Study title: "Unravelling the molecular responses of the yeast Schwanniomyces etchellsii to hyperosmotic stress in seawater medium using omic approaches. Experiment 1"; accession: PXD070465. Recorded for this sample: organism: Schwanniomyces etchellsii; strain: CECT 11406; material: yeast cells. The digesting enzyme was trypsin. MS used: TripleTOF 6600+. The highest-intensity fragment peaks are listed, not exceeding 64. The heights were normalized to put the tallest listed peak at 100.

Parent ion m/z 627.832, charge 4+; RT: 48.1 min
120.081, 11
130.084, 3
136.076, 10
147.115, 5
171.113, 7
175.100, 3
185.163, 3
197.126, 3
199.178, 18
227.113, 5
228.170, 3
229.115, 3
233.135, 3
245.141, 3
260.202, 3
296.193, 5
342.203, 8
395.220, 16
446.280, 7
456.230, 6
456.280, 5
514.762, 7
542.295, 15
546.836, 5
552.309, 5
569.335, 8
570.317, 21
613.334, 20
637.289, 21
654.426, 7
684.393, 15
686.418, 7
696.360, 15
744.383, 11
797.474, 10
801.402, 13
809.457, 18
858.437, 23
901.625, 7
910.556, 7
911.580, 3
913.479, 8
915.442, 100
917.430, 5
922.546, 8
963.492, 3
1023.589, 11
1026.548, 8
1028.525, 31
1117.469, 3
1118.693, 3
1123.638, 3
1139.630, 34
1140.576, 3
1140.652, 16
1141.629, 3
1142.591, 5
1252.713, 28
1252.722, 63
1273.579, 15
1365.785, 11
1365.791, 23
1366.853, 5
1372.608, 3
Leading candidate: VGAEKYEDFYAVLTLLSYWLK [0.90]
Modified residues: none
Elemental formula: C122H178N24O33
Calculated mass: 2507.2988 Da
Matched intensity: 16%
Observed mass: 2507.299 Da
Order not fixed by the main ion series: V1-A11, V12-L13, S17-Y18, W19-L20
Fragment assignments:
- immonium F, 120.081
- immonium Y, 136.076
- y1, 147.115
- y3, 446.280
- b11++, 637.289
- y5, 696.360
- y6, 809.457
- y7, 922.546
- y8, 1023.589
- b11, 1273.579
Probably mixed in: LIDNLLDKVDLLIIGGGMAFTFK [z=4] - b3 342.203, y4 542.295, b5 569.335, y5 613.334, y7 801.402, y9 915.442, y10 1028.525, b10 1139.630, b11 1252.722